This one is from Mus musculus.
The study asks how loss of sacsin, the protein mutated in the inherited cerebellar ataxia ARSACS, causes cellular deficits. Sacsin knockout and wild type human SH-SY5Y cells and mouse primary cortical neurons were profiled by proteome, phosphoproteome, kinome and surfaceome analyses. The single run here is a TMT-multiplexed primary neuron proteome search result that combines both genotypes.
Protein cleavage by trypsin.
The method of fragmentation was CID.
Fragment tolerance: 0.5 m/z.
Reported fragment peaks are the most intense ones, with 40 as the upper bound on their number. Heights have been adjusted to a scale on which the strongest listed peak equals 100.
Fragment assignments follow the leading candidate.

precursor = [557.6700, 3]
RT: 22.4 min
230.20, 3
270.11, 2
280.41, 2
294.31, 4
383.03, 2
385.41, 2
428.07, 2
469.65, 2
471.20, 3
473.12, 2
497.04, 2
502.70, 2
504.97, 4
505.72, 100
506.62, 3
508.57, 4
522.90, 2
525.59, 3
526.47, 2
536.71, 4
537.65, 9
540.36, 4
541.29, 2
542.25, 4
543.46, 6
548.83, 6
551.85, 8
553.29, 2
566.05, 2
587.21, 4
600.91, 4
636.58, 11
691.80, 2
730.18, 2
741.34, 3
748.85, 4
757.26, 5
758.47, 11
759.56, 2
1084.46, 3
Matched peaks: y4 471.20 | y5 542.25 | y11 1084.46 | b1 587.21 | b1++ 294.31 | b8++ 600.91 | b9++ 636.58 | b11++ 748.85 | b6-H2O++ 505.72 | precursor-H2O+++ 551.85
Proposed peptide: [+229.1629]-K[+229.1629]PLGSSTAAPQR (confidence 99%)
Chemical formula: C67[13C]8H129N19[15N]2O21; Precursor mass error: +0.0 ppm; Explained intensity: 59%; Cleavages seen: 5 of 11; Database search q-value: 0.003; Organism: Mus musculus